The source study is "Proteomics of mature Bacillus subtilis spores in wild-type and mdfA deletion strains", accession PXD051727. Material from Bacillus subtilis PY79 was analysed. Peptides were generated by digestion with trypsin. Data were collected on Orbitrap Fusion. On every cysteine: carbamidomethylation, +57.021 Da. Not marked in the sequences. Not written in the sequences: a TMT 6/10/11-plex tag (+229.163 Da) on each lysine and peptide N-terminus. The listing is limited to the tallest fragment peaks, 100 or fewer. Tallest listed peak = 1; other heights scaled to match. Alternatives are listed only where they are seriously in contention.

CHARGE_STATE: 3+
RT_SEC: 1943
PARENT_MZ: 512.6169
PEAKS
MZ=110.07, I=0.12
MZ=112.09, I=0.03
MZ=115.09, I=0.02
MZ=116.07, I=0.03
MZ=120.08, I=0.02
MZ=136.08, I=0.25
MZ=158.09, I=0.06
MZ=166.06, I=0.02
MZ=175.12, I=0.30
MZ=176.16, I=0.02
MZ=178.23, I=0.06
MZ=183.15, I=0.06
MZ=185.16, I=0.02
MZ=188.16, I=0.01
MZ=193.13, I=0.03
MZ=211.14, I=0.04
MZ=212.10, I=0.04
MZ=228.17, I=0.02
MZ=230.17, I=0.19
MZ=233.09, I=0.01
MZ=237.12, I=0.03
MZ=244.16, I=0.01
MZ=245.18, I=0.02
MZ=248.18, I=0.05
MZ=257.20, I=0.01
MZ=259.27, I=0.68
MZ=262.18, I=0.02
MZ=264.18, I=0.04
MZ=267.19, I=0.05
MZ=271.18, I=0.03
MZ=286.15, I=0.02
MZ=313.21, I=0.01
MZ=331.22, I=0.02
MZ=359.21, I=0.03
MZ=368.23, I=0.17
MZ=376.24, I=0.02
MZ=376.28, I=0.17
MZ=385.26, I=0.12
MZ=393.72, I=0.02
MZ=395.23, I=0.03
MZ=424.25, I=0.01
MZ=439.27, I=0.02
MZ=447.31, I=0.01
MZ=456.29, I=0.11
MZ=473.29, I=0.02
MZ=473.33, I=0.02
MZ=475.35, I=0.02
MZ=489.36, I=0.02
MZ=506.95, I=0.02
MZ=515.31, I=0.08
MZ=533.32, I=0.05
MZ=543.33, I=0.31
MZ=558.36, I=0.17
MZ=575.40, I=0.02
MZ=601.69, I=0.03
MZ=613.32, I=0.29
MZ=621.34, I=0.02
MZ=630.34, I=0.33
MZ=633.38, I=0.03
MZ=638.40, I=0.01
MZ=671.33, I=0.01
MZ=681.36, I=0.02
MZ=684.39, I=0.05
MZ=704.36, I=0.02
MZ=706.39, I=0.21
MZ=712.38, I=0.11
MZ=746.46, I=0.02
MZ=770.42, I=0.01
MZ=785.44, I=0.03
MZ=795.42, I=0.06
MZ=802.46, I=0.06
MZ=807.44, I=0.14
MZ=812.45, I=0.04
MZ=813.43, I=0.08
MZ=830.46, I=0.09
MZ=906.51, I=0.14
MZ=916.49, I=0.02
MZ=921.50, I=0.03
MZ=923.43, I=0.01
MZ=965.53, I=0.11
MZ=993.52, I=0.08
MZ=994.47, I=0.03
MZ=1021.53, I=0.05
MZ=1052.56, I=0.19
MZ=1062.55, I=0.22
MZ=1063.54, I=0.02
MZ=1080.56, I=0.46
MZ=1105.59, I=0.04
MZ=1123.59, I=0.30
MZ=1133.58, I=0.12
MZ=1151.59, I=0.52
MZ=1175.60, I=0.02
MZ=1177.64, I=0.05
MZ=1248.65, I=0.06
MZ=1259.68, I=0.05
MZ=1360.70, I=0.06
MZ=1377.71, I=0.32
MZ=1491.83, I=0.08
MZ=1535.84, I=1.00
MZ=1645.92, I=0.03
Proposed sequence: ERDVTYSAPLR (99%)
Theoretical neutral mass: 1534.8306 Da
Mass error: -1.2 ppm
Explained intensity: 69%
Bonds covered: 10 of 10
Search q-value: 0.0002
Organism: Bacillus subtilis
Neutral mass: 1534.829 Da
Residues the ladder does not order: none
Peak assignments: 112.09 -> imm R-NH3 | 136.08 -> imm Y | 158.09 -> y1-NH3 | 175.12 -> y1 | 183.15 -> int(PL-CO) | 193.13 -> y3++ | 211.14 -> int(PL) | 230.17 -> whole tag | 271.18 -> y2-NH3 | 331.22 -> a1 | 359.21 -> b1 | 368.23 -> y3-NH3 | 385.26 -> y3 | 439.27 -> y4-NH3 | 456.29 -> y4 | 506.95 -> prec-NH3+++ | 515.31 -> b2 | 543.33 -> y5 | 613.32 -> b3-NH3 | 630.34 -> b3 | 706.39 -> y6 | 712.38 -> b4-NH3 | 802.46 -> a5 | 807.44 -> y7 | 812.45 -> b5-H2O | 813.43 -> b5-NH3 | 830.46 -> b5 | 906.51 -> y8 | 965.53 -> a6 | 993.52 -> b6 | 1021.53 -> y9 | 1052.56 -> a7 | 1062.55 -> b7-H2O | 1063.54 -> b7-NH3 | 1080.56 -> b7 | 1123.59 -> a8 | 1133.58 -> b8-H2O | 1151.59 -> b8 | 1177.64 -> y10 | 1248.65 -> b9 | 1535.84 -> prec